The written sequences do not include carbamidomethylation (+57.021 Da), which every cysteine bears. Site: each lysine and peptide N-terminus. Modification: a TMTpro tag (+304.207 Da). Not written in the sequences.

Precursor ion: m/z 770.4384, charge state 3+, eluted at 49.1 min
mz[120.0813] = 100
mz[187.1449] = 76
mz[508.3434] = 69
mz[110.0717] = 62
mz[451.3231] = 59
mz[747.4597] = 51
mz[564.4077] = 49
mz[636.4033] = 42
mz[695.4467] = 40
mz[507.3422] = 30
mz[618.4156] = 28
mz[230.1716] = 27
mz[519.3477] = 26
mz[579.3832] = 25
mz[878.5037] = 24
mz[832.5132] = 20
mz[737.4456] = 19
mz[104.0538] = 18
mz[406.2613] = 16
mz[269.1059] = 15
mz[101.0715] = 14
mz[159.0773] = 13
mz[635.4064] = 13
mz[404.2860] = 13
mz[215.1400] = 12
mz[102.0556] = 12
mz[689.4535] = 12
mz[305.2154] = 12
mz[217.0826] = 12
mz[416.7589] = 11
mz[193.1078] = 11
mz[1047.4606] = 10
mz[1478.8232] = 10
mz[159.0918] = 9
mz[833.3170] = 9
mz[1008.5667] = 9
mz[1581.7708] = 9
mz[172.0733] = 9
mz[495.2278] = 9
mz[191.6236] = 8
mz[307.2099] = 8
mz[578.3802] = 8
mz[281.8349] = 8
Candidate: TIVEMENSGLVHMLK (prob. 99%)
PTMs: only the fixed ones | Cleavages seen: 9 of 14
Peak identities: 102.0556 = immonium E, 104.0538 = immonium M, 110.0717 = immonium H, 305.2154 = cleaved tag, 406.2613 = b1, 416.7589 = y4²⁺, 451.3231 = y1, 519.3477 = b2, 564.4077 = y2, 618.4156 = b3, 695.4467 = y3, 747.4597 = b4, 832.5132 = y4, 878.5037 = b5

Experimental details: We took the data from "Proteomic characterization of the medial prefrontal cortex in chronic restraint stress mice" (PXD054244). The sample originates from Mus musculus. Experimental condition: material: medial prefrontal cortex. Enzyme: trypsin. Mass spectrometer used: Orbitrap Fusion Lumos.